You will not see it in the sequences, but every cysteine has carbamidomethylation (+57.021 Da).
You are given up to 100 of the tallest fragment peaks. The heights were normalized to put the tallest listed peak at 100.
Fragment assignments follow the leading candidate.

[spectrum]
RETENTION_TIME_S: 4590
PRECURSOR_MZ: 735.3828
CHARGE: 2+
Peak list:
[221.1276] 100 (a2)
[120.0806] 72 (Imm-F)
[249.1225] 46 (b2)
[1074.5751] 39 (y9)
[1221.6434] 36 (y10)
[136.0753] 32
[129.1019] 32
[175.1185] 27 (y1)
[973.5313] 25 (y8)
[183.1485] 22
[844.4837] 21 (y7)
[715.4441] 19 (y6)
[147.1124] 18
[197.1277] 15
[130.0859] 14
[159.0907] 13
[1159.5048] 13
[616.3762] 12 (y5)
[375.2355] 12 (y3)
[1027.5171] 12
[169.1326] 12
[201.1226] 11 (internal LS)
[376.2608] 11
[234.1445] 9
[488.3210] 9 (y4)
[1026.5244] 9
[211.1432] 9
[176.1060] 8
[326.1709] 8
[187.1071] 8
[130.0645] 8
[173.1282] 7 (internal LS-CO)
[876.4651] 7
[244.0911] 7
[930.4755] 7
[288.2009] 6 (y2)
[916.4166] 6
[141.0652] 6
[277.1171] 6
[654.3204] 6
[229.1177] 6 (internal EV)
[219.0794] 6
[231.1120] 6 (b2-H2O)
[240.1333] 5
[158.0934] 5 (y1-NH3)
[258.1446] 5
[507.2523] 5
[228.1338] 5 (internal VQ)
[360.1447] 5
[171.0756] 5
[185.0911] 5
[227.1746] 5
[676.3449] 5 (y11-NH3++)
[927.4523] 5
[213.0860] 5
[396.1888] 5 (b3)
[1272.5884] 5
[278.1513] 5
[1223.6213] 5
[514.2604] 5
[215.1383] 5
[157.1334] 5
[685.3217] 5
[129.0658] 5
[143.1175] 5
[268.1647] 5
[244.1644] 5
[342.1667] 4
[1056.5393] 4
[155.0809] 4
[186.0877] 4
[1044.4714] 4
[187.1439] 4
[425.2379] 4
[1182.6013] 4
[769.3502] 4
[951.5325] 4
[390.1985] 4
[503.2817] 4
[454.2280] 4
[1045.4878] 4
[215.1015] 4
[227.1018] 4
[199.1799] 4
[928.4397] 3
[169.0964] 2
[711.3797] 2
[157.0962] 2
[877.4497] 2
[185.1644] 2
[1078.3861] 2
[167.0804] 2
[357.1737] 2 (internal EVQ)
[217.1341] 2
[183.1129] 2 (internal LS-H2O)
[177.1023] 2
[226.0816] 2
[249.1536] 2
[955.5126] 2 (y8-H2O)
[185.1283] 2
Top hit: TFFTEEVQLSIR
Match probability: 0.99
Mods: none
Formula: C67H104N16O21
Monoisotopic mass: 1468.7562 Da
Mass error: -3.5 ppm
Bond coverage: 10 of 11
Protein: E3 ubiquitin-protein ligase listerin (Ltn1, Q6A009)
Observed mass: 1468.751 Da
Order taken from the database: T1-F2

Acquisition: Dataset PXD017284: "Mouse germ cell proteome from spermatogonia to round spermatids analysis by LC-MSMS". Sample: Mus musculus. The sample: material: male germ cells; fraction: fraction 3. Protease used: trypsin. Instrument: Q Exactive HF, HCD.